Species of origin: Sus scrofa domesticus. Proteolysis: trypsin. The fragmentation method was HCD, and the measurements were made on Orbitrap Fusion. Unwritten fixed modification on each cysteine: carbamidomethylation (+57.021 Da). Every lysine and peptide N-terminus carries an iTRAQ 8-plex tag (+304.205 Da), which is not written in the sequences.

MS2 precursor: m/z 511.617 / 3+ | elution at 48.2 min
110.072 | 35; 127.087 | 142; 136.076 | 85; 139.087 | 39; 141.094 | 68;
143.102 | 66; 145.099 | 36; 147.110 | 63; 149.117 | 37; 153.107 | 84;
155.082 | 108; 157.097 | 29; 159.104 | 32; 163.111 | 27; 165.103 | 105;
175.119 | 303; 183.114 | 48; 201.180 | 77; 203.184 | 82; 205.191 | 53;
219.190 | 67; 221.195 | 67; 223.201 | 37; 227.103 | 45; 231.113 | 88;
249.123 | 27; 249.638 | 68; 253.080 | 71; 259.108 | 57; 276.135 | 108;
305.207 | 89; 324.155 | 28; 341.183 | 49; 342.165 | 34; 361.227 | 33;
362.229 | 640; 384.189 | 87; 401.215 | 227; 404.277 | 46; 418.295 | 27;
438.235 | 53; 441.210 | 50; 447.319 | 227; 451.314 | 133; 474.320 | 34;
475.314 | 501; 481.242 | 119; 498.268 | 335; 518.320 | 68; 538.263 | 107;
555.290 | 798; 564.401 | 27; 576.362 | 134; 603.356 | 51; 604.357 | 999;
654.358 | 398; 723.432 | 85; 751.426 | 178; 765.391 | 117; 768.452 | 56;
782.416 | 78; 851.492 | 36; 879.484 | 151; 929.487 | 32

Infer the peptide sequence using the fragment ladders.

The precursor has m/z 511.617 and charge 3+, which gives a neutral mass of 1531.829 Da.

y ladder from the C-terminus, baseline water + proton = 19.018:
y1 175.119: +156.101 = R
y3 401.215: +226.096 = a gap, perhaps E + P
y4 498.268: +97.053 = P
y5 555.290: +57.022 = G
y6 654.358: +99.068 = V
y7 782.416: +128.058 = Q
y8 929.487: +147.071 = F
What remains between the final y ion and the whole peptide (MH+)? 603.35 = a gap, perhaps L/I + W, after taking off the terminal +304.21

From the N-terminus, the b series, with one proton (1.007) as its origin:
b2 475.314: +474.307 = a gap, perhaps A + V, or G + L/I, after taking off the terminal +304.21
b3 604.357: +129.043 = E
b4 751.426: +147.069 = F
b5 879.484: +128.058 = Q

Together the steps give [gap 474.307]EFQVGP[gap 226.096]R, with each open stretch written as its mass.

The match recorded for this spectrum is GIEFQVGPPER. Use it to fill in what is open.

Gap 474.307 -> [iTRAQ8plex]-GI (474.311)
Gap 226.096 -> PE (226.095)
Whole peptide: calculated 1531.830 Da, measured 1531.829.

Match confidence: 0.99
Annotated peaks:
| m/z | ion |
|---|---|
| 127.087 | GP-CO internal |
| 155.082 | GP internal |
| 157.097 | VG internal |
| 175.119 | y1 |
| 227.103 | PE internal |
| 249.638 | y4²⁺ |
| 276.135 | FQ internal |
| 324.155 | PPE internal |
| 384.189 | y3-NH3 |
| 401.215 | y3 |
| 447.319 | a2 |
| 475.314 | b2 |
| 481.242 | y4-NH3 |
| 498.268 | y4 |
| 538.263 | y5-NH3 |
| 555.290 | y5 |
| 576.362 | a3 |
| 604.357 | b3 |
| 654.358 | y6 |
| 723.432 | a4 |
| 751.426 | b4 |
| 765.391 | y7-NH3 |
| 782.416 | y7 |
| 851.492 | a5 |
| 879.484 | b5 |
| 929.487 | y8 |